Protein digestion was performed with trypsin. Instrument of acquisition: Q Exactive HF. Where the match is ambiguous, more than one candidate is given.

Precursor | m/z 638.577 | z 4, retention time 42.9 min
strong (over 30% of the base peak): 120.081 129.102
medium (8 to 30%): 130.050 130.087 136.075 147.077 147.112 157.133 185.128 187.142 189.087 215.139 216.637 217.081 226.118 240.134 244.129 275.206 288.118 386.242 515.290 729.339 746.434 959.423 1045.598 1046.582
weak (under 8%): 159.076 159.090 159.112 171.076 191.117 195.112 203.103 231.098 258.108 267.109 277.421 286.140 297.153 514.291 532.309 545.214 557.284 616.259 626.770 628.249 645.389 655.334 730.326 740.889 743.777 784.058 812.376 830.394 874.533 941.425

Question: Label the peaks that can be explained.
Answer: 147.11 (y1 +K); 275.21 (y2 +K); 532.31 (y4 +QE); 645.39 (y5 +I); 746.43 (y6 +T); 874.53 (y7 +K); 1045.60 (y9 +GN); 185.13 (b2 +LA); 557.28 (b5 +DKE); 729.34 (b7 +GD); 830.39 (b8 +T); 959.42 (b9 +E); 129.10 (y1-18); 130.09 (y1-17); 386.24 (y3-18); 514.29 (y4-18); 812.38 (b8-18); 941.43 (b9-18); 157.13 (a2); 288.12 (int TDA); 120.08 (Imm-F)

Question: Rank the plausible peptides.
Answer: LADKEGDTEITDAFGNKTIQEKK
ID confidence: confident, 99%

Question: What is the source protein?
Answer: Elongation factor 3 (ALT_3142, A0AAN4PGB8, Aspergillus lentulus), residues 1011 to 1033; the same sequence is also encoded elsewhere (other genes: 1).

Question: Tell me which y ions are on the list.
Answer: y1, y2, y4, y5, y6, y7 and y9.

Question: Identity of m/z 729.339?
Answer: m/z 729.339 is assigned as b7, that is, the first 7 residues (LADKEGD), charge 1+.